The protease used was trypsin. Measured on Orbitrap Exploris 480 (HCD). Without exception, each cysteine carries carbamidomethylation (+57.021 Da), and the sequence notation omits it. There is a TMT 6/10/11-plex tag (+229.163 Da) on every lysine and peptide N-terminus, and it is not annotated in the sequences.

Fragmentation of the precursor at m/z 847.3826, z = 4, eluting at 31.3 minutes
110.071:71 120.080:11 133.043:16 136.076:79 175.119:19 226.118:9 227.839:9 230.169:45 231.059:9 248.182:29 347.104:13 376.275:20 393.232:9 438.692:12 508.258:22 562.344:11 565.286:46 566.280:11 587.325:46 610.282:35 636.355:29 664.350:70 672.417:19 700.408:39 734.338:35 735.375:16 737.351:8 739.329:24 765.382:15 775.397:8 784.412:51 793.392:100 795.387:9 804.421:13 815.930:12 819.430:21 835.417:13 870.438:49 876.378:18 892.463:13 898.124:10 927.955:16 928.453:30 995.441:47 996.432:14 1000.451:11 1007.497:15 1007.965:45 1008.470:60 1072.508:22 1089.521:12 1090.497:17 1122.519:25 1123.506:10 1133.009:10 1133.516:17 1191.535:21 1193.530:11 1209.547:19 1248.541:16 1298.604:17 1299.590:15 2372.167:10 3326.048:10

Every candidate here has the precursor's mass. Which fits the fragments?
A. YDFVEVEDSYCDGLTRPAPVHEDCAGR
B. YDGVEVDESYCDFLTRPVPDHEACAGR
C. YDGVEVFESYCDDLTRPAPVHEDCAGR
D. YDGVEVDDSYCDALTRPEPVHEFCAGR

Candidate D. Matched b and y ions stand at 3 for A, 8 for B, 7 for C and 20 for D.

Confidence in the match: fairly high
Interpreted peaks: 175.12 y1 +R, 610.28 y5, 739.33 y6 +E, 876.38 y7 +H, 438.69 y7^2+, 1072.51 y9 +PV, 1298.60 y11 +PE, 870.44 y15^2+, 927.96 y16^2+ +D, 1007.97 y17^2+ +C, 1133.01 y19^2+ +SY, 393.23 b1 +Y, 508.26 b2 +D, 565.29 b3 +G, 664.35 b4 +V, 793.39 b5 +E, 892.46 b6 +V, 1007.50 b7 +D, 1122.52 b8 +D, 1209.55 b9 +S, 775.40 b5-18, 1191.54 b9-18, 636.36 a4, 347.10 internal-CDA, 110.07 Imm-H, 120.08 Imm-F, 133.04 Imm-C(cam), 136.08 Imm-Y, 230.17 cleaved tag, 928.45 y16^2+ 13C, 1008.47 y17^2+ 13C, 1133.52 y19^2+ 13C